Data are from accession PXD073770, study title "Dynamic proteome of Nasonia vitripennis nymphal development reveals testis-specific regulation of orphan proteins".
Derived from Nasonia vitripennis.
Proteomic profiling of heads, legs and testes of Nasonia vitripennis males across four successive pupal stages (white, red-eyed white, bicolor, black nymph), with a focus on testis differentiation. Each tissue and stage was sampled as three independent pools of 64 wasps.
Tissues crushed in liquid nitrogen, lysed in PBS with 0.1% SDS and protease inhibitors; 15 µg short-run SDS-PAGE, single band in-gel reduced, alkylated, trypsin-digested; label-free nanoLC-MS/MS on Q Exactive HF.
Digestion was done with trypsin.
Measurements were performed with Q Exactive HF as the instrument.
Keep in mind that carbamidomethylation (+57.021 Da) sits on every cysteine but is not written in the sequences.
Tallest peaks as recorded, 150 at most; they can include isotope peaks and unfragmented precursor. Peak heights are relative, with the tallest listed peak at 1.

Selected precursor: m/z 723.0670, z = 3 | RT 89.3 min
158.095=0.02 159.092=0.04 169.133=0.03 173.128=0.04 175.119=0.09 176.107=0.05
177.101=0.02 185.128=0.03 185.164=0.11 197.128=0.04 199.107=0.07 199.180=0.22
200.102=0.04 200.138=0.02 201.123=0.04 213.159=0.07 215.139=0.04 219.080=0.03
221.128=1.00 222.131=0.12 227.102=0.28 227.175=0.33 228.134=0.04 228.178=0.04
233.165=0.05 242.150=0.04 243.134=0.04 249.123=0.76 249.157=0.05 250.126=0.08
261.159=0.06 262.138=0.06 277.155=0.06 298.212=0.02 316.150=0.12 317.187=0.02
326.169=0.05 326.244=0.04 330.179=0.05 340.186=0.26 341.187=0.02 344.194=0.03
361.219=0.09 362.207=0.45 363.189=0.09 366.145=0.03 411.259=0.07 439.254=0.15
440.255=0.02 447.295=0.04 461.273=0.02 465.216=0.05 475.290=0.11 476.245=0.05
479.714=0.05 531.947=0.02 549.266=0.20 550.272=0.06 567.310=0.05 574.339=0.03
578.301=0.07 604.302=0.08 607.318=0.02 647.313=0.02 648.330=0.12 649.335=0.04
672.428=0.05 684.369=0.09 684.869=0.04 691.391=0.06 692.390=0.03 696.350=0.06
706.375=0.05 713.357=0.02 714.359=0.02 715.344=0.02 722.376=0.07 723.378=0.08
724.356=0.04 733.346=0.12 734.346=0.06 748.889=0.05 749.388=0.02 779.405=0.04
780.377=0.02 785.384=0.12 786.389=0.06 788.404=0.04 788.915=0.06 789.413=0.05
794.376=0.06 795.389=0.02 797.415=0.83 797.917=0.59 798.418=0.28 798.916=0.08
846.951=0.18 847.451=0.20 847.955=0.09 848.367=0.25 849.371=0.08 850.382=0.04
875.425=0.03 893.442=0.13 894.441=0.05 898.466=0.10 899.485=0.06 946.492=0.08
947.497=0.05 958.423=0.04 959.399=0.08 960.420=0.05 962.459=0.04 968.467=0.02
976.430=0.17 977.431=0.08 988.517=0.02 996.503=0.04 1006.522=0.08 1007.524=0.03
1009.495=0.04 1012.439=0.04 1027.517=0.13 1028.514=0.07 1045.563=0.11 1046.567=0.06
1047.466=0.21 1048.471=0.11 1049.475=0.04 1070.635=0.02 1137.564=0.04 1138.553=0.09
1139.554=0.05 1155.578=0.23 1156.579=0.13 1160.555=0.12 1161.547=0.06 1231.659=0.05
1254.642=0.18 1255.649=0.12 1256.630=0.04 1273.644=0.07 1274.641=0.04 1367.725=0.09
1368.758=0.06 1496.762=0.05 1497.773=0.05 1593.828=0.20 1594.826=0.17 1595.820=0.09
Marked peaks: y2 +DK at 262.138 | y3 +T at 363.189 | y4 +W at 549.266 | y5 +V at 648.330 | y6 +H at 785.384 | y7 +L at 898.466 | y8 +E at 1027.517 | y9 +Q at 1155.578 | y10 +V at 1254.642 | y11 +L at 1367.725 | y11++ at 684.369 | y12 +E at 1496.762 | y12++ at 748.889 | y13 +P at 1593.828 | y13++ at 797.415 | y14++ +V at 846.951 | b2 +TF at 249.123 | b3 +L at 362.207 | b4 +I at 475.290 | y9-H2O at 1137.564 | y9-NH3 at 1138.553 | y13-H2O++ at 788.404 | b3-H2O at 344.194 | a2 at 221.128 | a4 at 447.295 | internal-VP-CO at 169.133 | internal-IV-CO at 185.164 | internal-VP at 197.128 | internal-PE-CO at 199.107 | internal-LI-CO at 199.180 | internal-VQ-CO at 200.138 | internal-IV at 213.159 | internal-EL-CO at 215.139 | internal-PE at 227.102 | internal-LI at 227.175 | internal-VQ at 228.134 | internal-FL-CO at 233.165 | internal-EL at 243.134 | internal-FL at 261.159 | internal-VPE at 326.169 | internal-LIV at 326.244 | internal-PEL at 340.186 | internal-IVPE at 439.254 | internal-PELVQ at 567.310 | internal-PELVQE at 696.350 | Imm-W at 159.092 | a2 iso1 at 222.131 | internal-LI iso1 at 228.178 | b2 iso1 at 250.126 | internal-PEL iso1 at 341.187 | internal-IVPE iso1 at 440.255 | y4 iso1 at 550.272 | y5 iso1 at 649.335 | y11++ iso1 at 684.869 | y12++ iso1 at 749.388 | y6 iso1 at 786.389 | y13++ iso1 at 797.917 | y13++ iso2 at 798.418 | y13++ iso3 at 798.916 | y14++ iso1 at 847.451 | y14++ iso2 at 847.955 | y8 iso1 at 1028.514 | y9-NH3 iso1 at 1139.554 | y9 iso1 at 1156.579 | y10 iso1 at 1255.649 | y12 iso1 at 1497.773 | y13 iso1 at 1594.826 | y13 iso2 at 1595.820
Candidate peptides:
1. TFLIVPELVQELHVWTDK (0.99)
Modifications: none
Molecular formula: C103H159N23O28
Calculated mass: 2166.1725 Da
Mass error: +3.1 ppm
Bond coverage: 15 of 17
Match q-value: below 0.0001
Protein match: Cytosolic purine 5'-nucleotidase (100121482, A0A7M7M201)
Residues: 436-453
Precursor neutral mass: 2166.179 Da
Residues the ladder does not order: T1-F2, D17-K18